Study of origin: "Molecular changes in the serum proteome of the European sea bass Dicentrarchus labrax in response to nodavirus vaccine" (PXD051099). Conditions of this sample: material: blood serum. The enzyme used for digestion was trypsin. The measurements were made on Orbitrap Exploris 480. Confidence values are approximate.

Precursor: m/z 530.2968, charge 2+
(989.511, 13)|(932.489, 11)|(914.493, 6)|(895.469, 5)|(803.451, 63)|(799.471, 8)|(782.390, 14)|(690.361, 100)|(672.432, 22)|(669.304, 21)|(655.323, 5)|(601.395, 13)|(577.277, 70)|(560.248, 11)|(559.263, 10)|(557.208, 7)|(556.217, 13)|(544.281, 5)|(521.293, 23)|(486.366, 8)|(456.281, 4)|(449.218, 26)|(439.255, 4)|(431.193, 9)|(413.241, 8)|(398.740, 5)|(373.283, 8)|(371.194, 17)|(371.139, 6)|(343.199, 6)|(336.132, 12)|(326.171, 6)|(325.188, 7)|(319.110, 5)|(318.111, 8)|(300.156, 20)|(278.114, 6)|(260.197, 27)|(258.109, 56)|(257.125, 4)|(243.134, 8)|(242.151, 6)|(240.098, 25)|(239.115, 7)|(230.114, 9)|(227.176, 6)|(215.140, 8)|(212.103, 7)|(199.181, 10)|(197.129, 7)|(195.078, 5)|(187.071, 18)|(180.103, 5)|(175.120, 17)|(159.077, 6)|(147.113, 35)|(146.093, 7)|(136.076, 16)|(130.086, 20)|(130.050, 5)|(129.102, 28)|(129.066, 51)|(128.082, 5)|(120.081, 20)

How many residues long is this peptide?
9 residues.

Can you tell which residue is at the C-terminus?
K = lysine.

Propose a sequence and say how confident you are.
QQMADLILK, 99%

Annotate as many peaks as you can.
y(1) (147.11); y(2) (260.20); y(3) (373.28); y(4) (486.37); y(5) (601.40); y(6) (672.43); b(2) (257.13); y(1)-H2O (129.10); y(1)-NH3 (130.09); b(2)-H2O (239.12); b(2)-NH3 (240.10); b(3)-NH3 (371.14); b(5)-H2O (556.22); b(5)-NH3 (557.21); b(6)-H2O (669.30); b(7)-H2O (782.39); b(8)-H2O (895.47); parent-H2O++ (521.29); internal ADL (300.16); internal MAD (318.11); internal ADLI (413.24)

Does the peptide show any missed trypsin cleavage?
Zero.

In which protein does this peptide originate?
Serotransferrin (A0A8C4EL87), residues 309 to 317 (other genes whose proteins hold it: 5).

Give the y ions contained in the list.
y1, y2, y3, y4, y5 and y6.